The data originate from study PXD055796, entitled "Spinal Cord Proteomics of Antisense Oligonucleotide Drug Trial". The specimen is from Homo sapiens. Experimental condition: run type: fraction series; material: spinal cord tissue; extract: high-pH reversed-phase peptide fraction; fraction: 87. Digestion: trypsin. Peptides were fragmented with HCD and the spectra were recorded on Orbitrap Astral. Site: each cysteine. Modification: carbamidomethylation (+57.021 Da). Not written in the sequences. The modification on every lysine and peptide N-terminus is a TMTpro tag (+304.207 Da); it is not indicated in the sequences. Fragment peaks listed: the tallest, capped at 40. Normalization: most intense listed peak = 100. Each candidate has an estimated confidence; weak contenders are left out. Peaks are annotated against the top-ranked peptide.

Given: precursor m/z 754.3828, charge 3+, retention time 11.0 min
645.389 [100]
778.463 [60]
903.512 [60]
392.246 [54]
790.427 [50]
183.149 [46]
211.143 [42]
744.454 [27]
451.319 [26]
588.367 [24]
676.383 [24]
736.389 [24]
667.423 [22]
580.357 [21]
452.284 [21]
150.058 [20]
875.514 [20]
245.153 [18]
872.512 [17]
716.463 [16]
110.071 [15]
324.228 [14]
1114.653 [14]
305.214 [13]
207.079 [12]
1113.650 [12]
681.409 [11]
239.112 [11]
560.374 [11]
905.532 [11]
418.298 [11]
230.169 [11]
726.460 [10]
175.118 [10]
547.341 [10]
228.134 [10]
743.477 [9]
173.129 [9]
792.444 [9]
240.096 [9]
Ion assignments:
- y1 +M, 150.058
- y2 +G, 207.079
- b1 +S, 392.246
- b3 +PV, 588.367
- b4 +G, 645.389
- b5 +V, 744.454
- b6 +Q, 872.512
- a3, 560.374
- a5, 716.463
- int(PIL), 324.228
- int(QPIL), 452.284
- immonium H, 110.071
- intact tag, 305.214
Peptide candidates:
1) SPVGVQPILNEHTFCAGM (confidence 90%)
Modifications: only the fixed ones
Elemental formula: C93[13C]7H158N24[15N]2O29S2
Theoretical neutral mass: 2260.1305 Da
Precursor error: -1.7 ppm
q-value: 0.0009
Protein match: Haptoglobin (HP, P00738)
Location: 326-343
Taxon: Homo sapiens
Precursor neutral mass: 2260.127 Da
Specificity: one end was not made by the enzyme